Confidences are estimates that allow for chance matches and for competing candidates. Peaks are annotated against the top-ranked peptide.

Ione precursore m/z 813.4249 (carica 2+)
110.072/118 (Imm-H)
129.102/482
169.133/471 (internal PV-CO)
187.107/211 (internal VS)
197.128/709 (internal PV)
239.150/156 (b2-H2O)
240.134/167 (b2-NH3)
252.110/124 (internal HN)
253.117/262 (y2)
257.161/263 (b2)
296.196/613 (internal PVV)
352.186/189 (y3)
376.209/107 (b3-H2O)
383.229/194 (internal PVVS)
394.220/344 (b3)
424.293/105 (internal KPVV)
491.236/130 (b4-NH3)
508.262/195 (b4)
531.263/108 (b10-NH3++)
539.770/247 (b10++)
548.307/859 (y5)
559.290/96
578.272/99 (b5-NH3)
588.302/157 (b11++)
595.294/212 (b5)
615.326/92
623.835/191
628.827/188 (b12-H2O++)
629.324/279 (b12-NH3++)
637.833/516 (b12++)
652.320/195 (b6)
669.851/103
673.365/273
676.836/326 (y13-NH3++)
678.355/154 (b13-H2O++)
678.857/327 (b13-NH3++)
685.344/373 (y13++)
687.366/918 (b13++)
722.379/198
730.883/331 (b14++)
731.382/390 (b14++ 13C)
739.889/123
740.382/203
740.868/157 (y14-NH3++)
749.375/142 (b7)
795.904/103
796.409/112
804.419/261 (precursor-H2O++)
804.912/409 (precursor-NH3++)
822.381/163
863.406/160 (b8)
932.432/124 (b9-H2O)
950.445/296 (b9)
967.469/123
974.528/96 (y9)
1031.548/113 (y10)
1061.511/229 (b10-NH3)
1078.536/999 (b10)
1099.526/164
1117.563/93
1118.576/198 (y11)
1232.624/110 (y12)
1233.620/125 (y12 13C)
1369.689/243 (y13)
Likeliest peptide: KQHNSGPNSKPVVSF
Match confidence: 0.99
Lower-ranked matches: nothing close
Molecular formula: C71H112N22O22 | Theoretical neutral mass: 1624.8322 Da | Precursor mass error: +1.9 ppm | Matched intensity: 84% | Bonds covered: 13 of 14 | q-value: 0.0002 | From protein: Succinate--CoA ligase [ADP/GDP-forming] subunit alpha, mitochondrial (SUCLG1, P53597) | Location: 271-285 | Organism: Homo sapiens | Observed mass: 1624.835 Da

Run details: Sample from Homo sapiens. The sample: material: prefrontal cortex, sarkosyl-insoluble filament extract; clinical group: FTLD-TDP type C; extract: sarkosyl-insoluble, chymotrypsin digest; fraction: 4. Protease: chymotrypsin. Which instrument and fragmentation? Q Exactive Plus and HCD.